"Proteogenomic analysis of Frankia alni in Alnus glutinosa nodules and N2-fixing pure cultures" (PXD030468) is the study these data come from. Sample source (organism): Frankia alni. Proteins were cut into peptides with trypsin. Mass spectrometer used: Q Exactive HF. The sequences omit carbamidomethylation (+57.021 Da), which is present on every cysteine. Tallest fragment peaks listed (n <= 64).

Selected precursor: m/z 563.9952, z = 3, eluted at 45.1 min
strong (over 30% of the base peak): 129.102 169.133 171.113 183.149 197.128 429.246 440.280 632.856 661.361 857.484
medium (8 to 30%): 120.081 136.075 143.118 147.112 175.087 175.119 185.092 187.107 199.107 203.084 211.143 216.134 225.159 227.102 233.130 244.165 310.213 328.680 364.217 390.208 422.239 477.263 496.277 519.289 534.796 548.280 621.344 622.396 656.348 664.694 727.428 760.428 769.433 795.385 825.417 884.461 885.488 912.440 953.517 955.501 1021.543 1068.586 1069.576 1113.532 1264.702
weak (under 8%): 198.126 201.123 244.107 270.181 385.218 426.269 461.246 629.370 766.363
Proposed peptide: KSPIPVIADIHFQPK
P(correct): 0.99
Modifications: none; Molecular formula: C80H128N20O20; Monoisotopic mass: 1688.9614 Da; Mass error: +1.4 ppm; Intensity explained: 35%; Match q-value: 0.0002; Protein match: 4-hydroxy-3-methylbut-2-en-1-yl diphosphate synthase (flavodoxin) (ispG, Q0RDR2)
Peak identities:
mz,ion
129.10,y1-H2O
632.86,y11 2+
120.08,F immonium
244.17,y2
955.50,y8
1068.59,y9
1264.70,y11
310.21,internal IPV
534.80,y9 2+
328.68,y5 2+
622.40,b6
199.11,b2-NH3
656.35,y5
519.29,y4
884.46,y7
147.11,y1
769.43,y6
496.28,internal PVIAD
216.13,b2
385.22,y6 2+
426.27,b4
198.13,b2-H2O